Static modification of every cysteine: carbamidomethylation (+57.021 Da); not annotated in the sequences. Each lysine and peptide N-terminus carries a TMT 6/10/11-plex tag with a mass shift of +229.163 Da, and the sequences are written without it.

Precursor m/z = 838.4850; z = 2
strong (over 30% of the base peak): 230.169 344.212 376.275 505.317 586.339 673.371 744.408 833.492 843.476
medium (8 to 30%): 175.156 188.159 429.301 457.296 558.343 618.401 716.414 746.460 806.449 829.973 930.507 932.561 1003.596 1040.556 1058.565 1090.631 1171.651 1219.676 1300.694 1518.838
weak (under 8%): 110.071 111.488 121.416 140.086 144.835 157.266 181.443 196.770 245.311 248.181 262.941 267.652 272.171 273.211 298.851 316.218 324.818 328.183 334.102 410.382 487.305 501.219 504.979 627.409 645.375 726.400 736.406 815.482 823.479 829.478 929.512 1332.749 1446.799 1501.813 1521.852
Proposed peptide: NLESAVSQIEK (99%)
PTMs: only the fixed ones | Molecular formula: C67[13C]8H128N16[15N]2O24 | Intensity explained: 78% | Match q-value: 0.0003 | Organism: Mus musculus | Measured neutral mass: 1674.955 Da | Stretches of unproven order: none
Ion assignments: 230.169: cleaved tag, 316.218: a1, 344.212: b1, 376.275: y1, 429.301: a2, 457.296: b2, 487.305: y2-H2O, 505.317: y2, 558.343: a3, 586.339: b3, 618.401: y3, 645.375: a4, 673.371: b4, 716.414: a5, 726.400: b5-H2O, 744.408: b5, 746.460: y4, 815.482: y5-H2O, 829.478: precursor-H2O++, 829.973: precursor-NH3++, 833.492: y5, 843.476: b6, 930.507: b7, 932.561: y6, 1003.596: y7, 1040.556: b8-H2O, 1058.565: b8, 1090.631: y8, 1171.651: b9, 1219.676: y9, 1300.694: b10, 1332.749: y10

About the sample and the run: The sample was obtained from Mus musculus. Sample conditions: strain: C57BL/6J; genotype: wild type. The peptides result from digestion with trypsin. Mass spectrometer used: Orbitrap Fusion Lumos.